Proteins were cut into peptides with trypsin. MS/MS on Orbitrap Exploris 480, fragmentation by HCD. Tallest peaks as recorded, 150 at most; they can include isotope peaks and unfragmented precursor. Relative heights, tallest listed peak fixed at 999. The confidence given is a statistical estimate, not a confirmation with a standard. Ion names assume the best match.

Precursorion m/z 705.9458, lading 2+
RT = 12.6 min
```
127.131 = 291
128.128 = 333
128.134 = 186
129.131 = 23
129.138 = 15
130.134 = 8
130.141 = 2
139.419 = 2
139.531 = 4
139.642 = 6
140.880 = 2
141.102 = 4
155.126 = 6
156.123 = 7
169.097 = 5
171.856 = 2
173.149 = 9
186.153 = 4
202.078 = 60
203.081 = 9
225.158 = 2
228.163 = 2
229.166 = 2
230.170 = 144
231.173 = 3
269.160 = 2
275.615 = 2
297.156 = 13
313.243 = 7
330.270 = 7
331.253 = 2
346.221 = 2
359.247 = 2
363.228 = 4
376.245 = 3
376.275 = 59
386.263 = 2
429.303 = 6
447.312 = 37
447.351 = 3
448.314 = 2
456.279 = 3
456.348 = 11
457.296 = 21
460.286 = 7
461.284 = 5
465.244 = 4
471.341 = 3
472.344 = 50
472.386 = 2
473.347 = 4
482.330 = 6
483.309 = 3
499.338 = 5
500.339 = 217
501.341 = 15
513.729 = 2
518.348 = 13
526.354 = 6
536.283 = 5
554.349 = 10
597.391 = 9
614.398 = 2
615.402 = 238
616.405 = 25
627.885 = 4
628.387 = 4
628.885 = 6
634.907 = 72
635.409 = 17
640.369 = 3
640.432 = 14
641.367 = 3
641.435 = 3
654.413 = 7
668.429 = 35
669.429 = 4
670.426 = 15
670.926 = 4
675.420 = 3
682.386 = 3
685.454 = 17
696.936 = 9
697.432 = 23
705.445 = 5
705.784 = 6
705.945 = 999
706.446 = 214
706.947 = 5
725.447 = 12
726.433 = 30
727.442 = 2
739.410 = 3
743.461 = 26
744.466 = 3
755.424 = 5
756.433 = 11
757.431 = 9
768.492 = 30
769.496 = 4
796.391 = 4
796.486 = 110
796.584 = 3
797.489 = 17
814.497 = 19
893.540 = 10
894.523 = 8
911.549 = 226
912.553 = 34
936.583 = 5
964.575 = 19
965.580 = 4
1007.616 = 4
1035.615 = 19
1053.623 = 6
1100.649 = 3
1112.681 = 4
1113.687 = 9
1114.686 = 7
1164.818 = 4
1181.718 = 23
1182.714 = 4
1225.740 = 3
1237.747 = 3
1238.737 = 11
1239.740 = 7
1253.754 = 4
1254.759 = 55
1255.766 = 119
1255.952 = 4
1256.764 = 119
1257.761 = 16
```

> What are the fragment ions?
376.28: y1 | 447.31: y2 | 518.35: y3 | 615.40: y4 | 743.46: y5 | 814.50: y6 | 911.55: y7 | 456.28: y7(2+) | 634.91: y8(2+) | 670.43: y9(2+) | 500.34: b3 | 597.39: b4 | 668.43: b5 | 796.49: b6 | 893.54: b7 | 964.58: b8 | 1035.62: b9 | 359.25: y1-17 | 429.30: y2-18 | 726.43: y5-17 | 894.52: y7-17 | 482.33: b3-18 | 483.31: b3-17 | 472.34: a3 | 640.43: a5 | 768.49: a6 | 936.58: a8 | 1007.62: a9 | 696.94: p-18(2+) | 697.43: p-17(2+) | 705.95: p(2+) | 141.10: PA-28 internal | 169.10: PA internal | 297.16: PAQ internal | 465.24: PAQPA internal | 526.35: AK[TMT6plex]P internal | 536.28: PAQPAA internal | 654.41: K[TMT6plex]PAQ internal | 230.17: intact tag | 127.13: tag reporter | 128.13: tag reporter | 128.13: tag reporter | 129.13: tag reporter | 129.14: tag reporter | 130.13: tag reporter | 130.14: tag reporter | 231.17: intact tag isotope | 448.31: y2 isotope | 473.35: a3 isotope | 501.34: b3 isotope | 616.41: y4 isotope | 635.41: y8(2+) isotope | 641.44: a5 isotope | 669.43: b5 isotope | 670.93: y9(2+) isotope | 706.45: p(2+) isotope | 706.95: p(2+) 2nd isotope | 727.44: y5-17 isotope | 744.47: y5 isotope | 769.50: a6 isotope | 797.49: b6 isotope | 912.55: y7 isotope | 965.58: b8 isotope

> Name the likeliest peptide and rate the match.
#1 AAK[TMT6plex]PAQPAAK[TMT6plex] (0.99)

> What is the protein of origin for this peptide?
Uncharacterized protein (EU348_17480, A0A411DRC1, Chryseobacterium indologenes), residues 56 to 65.

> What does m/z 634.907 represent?
The ion y8(2+) accounts for m/z 634.907: the last 8 residues (KPAQPAAK), charge 2+.

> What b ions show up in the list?
b3, b4, b5, b6, b7, b8 and b9.

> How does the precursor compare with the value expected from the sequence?
Using the theoretical m/z of 705.9453, one obtains an error of +0.7 ppm.